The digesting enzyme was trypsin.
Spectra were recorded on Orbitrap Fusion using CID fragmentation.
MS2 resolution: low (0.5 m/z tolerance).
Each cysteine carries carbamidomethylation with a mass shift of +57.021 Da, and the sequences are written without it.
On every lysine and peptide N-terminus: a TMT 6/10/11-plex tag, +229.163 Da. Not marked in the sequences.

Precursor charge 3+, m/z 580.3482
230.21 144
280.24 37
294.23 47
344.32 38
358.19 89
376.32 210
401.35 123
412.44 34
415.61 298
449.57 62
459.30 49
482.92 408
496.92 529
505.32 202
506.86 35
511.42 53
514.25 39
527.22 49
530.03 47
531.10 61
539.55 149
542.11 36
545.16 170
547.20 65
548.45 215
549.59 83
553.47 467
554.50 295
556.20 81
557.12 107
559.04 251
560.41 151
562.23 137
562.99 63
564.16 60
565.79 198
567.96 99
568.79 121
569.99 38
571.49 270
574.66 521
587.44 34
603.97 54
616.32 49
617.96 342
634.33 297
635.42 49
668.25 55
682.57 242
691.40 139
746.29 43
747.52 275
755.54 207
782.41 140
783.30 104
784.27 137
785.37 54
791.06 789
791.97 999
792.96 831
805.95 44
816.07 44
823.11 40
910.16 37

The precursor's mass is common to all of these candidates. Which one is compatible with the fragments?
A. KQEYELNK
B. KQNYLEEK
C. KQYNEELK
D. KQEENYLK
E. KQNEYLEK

B

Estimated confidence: firm
Assignments: 294.23 [b1^2] | 358.19 [y1-18 or b2^2] | 376.32 [y1] | 415.61 [b3^2] | 496.92 [b4^2] | 505.32 [y2] | 553.47 [b5^2] | 567.96 [y7-18^2] | 574.66 [precursor-18^3] | 587.44 [b1] | 616.32 [y3-18] | 617.96 [b6^2] | 634.33 [y3] | 635.42 [y3 isotope] | 682.57 [b7^2] | 747.52 [y4]